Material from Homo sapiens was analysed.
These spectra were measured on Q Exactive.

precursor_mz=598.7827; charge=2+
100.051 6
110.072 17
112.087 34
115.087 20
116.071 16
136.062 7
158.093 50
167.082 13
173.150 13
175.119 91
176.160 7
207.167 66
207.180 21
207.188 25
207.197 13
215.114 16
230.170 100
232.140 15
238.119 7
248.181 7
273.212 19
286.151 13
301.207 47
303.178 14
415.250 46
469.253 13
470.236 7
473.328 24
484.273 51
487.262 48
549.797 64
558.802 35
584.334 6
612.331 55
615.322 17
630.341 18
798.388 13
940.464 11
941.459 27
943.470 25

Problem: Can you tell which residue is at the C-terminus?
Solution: R (arginine).

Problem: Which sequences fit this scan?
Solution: (tmt)-ANS(ph)QPSAGR (confident)

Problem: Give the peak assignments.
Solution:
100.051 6 n/a
110.072 17 n/a
112.087 34 Imm-R-NH3
115.087 20 n/a
116.071 16 n/a
136.062 7 n/a
158.093 50 y1-NH3
167.082 13 n/a
173.150 13 n/a
175.119 91 y1
176.160 7 n/a
207.167 66 n/a
207.180 21 n/a
207.188 25 n/a
207.197 13 n/a
215.114 16 y2-NH3
230.170 100 intact tag
232.140 15 y2
238.119 7 n/a
248.181 7 n/a
273.212 19 a1
286.151 13 y3-NH3
301.207 47 b1
303.178 14 y3
415.250 46 b2
469.253 13 y5-H2O
470.236 7 y5-NH3
473.328 24 n/a
484.273 51 b3-H3PO4
487.262 48 y5
549.797 64 prec-H3PO4++
558.802 35 n/a
584.334 6 n/a
612.331 55 b4-H3PO4
615.322 17 y6
630.341 18 n/a
798.388 13 y8-H3PO4
940.464 11 n/a
941.459 27 n/a
943.470 25 n/a

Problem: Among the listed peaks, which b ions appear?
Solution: b1 and b2.

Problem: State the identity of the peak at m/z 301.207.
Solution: That's b1 at m/z 301.207, in other words the first residue (A), charge 1+.

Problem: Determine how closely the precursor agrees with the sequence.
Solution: The m/z should be 598.7848 in theory, so the error is -3.4 ppm.